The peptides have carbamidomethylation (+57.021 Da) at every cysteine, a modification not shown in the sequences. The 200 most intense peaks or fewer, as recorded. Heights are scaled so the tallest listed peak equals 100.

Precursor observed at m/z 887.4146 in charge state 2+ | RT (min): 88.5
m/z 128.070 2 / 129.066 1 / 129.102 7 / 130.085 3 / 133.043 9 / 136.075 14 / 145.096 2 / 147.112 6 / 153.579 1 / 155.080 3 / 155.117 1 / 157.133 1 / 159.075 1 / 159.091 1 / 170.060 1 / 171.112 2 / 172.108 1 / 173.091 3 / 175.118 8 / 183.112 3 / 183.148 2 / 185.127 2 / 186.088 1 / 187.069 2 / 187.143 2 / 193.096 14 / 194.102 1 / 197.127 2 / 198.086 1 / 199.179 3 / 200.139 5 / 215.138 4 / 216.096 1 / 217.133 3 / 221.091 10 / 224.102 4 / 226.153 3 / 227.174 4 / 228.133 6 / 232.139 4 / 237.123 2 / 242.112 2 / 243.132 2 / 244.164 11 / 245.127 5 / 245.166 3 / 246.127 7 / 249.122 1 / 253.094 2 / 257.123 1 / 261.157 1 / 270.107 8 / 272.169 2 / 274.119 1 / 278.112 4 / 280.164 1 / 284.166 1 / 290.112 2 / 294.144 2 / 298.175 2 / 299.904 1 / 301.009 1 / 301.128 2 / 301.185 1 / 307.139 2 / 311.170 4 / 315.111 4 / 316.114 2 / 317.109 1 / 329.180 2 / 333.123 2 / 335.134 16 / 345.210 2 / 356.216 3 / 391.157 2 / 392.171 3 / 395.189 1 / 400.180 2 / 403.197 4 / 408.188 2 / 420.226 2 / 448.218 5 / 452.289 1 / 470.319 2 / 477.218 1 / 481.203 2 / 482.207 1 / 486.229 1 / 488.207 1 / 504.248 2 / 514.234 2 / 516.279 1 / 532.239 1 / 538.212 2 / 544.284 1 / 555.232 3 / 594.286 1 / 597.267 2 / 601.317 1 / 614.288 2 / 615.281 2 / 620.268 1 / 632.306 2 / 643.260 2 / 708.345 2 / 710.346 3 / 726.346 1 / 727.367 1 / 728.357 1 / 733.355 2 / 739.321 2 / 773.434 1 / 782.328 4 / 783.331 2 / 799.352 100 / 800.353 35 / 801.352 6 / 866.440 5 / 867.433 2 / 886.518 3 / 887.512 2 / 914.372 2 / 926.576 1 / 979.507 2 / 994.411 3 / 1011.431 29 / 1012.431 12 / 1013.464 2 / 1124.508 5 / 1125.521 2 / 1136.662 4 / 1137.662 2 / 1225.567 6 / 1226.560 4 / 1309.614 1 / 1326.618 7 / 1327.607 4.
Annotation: 133.043 imm. C(cam), 136.075 imm. Y, 175.118 y1, 187.143 internal LT-CO, 193.096 a2, 194.102 a2+i, 197.127 internal LT-H2O, 200.139 internal NL-CO, 215.138 internal LT, 217.133 internal PF-CO, 221.091 b2, 228.133 internal NL, 232.139 y2, 245.127 internal PF, 278.112 internal YN, 307.139 a3, 311.170 internal NLT-H2O, 329.180 internal NLT, 335.134 b3, 392.171 y3, 408.188 internal PFY, 448.218 b4, 532.239 b5-NH3, 538.212 y4-NH3, 555.232 y4, 620.268 internal PDPFY, 632.306 b6-H2O, 782.328 y6-NH3, 783.331 y6-NH3+i, 799.352 y6, 800.353 y6+i, 801.352 y6+2i, 914.372 y7, 994.411 y8-NH3, 1011.431 y8, 1012.431 y8+i, 1124.508 y9, 1125.521 y9+i, 1225.567 y10, 1226.560 y10+i, 1326.618 y11
What it could be:
#1 GYNLTTLPDPFYCGR [99%]
Formula: C80H116N20O24S | Calculated monoisotopic mass: 1772.8192 Da | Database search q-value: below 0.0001 | Protein match: Uncharacterized protein (NITMOv2_3986, A0A0K2GHD6) | Order not shown by the fragments: G1-Y2, P10-F11

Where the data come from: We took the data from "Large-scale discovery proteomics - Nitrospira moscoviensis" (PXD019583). The biological source of the sample is Nitrospira moscoviensis. Recorded for this sample: run type: fraction series; strain: M-1; genome: NZ_CP011801.1; material: cells; medium: NOB mineral salts medium with nitrite; setting: membrane bioreactor, steady state; extract: soluble protein fraction, high pH reversed-phase fractionated; fraction: high pH fraction 6. The digesting enzyme was trypsin. Spectrometer: Q Exactive.